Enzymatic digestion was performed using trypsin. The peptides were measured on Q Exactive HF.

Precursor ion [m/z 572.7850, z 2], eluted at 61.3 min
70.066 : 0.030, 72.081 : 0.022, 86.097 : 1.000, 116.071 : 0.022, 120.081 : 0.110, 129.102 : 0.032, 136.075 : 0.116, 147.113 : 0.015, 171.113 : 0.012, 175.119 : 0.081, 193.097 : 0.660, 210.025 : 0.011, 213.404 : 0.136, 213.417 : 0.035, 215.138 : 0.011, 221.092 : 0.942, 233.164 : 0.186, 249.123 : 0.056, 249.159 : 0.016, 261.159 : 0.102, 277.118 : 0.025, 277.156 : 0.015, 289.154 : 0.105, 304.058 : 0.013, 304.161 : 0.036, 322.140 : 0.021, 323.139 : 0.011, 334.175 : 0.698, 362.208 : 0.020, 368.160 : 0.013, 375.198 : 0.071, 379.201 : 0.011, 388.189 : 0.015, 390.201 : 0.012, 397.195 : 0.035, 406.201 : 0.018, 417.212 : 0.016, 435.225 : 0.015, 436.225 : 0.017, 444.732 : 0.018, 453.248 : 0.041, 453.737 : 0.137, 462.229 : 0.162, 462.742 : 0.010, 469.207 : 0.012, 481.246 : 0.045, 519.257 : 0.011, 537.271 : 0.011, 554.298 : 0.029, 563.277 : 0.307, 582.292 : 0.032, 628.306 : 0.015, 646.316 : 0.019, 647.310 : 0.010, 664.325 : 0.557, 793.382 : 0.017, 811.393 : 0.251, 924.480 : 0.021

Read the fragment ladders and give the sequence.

The neutral mass is 1143.555 Da for the 2+ precursor at m/z 572.7850.

Starting from water plus a proton (19.018), the y series reads from the C-terminus:
y1 175.119: +156.101 = R
y2 304.161: +129.042 = E
y3 375.198: +71.037 = A
y4 462.229: +87.031 = S
y5 563.277: +101.048 = T
y6 664.325: +101.048 = T
y7 811.393: +147.068 = F
y8 924.480: +113.087 = L/I
Taking the last y ion from MH+ leaves 220.08 = perhaps G + Y (order unknown)

b series, read from the N-terminus, beginning at a proton (1.007):
b2 221.092: +220.085 = perhaps G + Y (order unknown)
b3 334.175: +113.083 = L/I
b4 481.246: +147.071 = F
b5 582.292: +101.046 = T

From these steps alone: <220.085>LFTTSAER. L is written for L/I.

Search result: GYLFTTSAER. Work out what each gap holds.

Gap 220.085 -> GY (220.085)
Its calculated mass is 1143.556 Da, and the precursor gives 1143.555.

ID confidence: near certain, 99%
Peaks accounted for:
| m/z | ion |
|---|---|
| 86.097 | immonium L/I |
| 120.081 | immonium F |
| 136.075 | immonium Y |
| 175.119 | y1+ |
| 193.097 | a2+ |
| 221.092 | b2+ |
| 233.164 | LF-CO internal |
| 249.123 | FT internal |
| 249.159 | YL-CO internal |
| 261.159 | LF internal |
| 277.156 | YL internal |
| 304.161 | y2+ |
| 334.175 | b3+ |
| 362.208 | LFT internal |
| 375.198 | y3+ |
| 397.195 | y7-H2O++ |
| 406.201 | y7++ |
| 453.248 | a4+ |
| 453.737 | y8-H2O++ |
| 462.229 | y4+ |
| 462.742 | y8++ |
| 481.246 | b4+ |
| 554.298 | a5+ |
| 563.277 | y5+ |
| 582.292 | b5+ |
| 646.316 | y6-H2O+ |
| 664.325 | y6+ |
| 793.382 | y7-H2O+ |
| 811.393 | y7+ |
| 924.480 | y8+ |